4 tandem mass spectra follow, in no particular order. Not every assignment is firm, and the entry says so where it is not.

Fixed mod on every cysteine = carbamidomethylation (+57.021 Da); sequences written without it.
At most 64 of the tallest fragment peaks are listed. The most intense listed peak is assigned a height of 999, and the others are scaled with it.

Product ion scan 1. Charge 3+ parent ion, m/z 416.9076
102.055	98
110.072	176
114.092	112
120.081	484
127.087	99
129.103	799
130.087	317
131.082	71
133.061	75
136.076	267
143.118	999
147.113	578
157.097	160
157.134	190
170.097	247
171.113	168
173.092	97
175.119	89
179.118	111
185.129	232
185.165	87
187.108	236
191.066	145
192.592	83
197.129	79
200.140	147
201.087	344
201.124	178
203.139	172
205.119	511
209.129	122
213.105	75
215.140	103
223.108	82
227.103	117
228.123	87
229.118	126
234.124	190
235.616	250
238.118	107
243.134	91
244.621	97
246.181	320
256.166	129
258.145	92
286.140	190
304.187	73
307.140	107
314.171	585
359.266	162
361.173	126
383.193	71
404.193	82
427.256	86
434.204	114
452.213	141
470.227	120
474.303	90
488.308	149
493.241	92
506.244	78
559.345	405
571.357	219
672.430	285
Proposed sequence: none found
Neutral mass: 1247.701 Da

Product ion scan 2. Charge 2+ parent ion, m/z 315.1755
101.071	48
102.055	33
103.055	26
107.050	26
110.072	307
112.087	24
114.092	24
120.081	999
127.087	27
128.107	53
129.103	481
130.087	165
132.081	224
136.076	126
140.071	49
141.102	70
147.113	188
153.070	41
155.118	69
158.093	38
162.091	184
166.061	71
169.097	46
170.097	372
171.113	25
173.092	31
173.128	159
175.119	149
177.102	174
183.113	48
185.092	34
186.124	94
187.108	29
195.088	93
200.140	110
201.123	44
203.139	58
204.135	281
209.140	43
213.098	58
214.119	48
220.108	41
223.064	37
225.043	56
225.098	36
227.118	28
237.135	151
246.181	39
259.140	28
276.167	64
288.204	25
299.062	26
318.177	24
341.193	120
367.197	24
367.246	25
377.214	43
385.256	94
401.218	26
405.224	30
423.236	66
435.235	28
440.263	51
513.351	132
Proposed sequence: unidentified
Neutral mass: 628.336 Da

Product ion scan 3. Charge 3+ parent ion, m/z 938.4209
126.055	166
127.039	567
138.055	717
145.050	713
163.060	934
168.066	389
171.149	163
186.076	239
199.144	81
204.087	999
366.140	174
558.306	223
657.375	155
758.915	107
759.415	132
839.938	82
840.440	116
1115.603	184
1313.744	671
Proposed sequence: none found
Neutral mass: 2812.241 Da

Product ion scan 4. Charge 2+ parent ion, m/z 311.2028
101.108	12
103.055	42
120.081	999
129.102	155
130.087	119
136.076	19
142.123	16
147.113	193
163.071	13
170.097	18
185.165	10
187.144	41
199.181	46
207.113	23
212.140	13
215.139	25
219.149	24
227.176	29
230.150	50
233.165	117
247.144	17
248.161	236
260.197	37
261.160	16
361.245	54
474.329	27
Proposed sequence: no peptide assigned
Neutral mass: 620.391 Da

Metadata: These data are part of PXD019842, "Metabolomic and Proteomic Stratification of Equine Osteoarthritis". The sample originates from Equus caballus. Protease for the digest: trypsin. Source instrument: Q Exactive.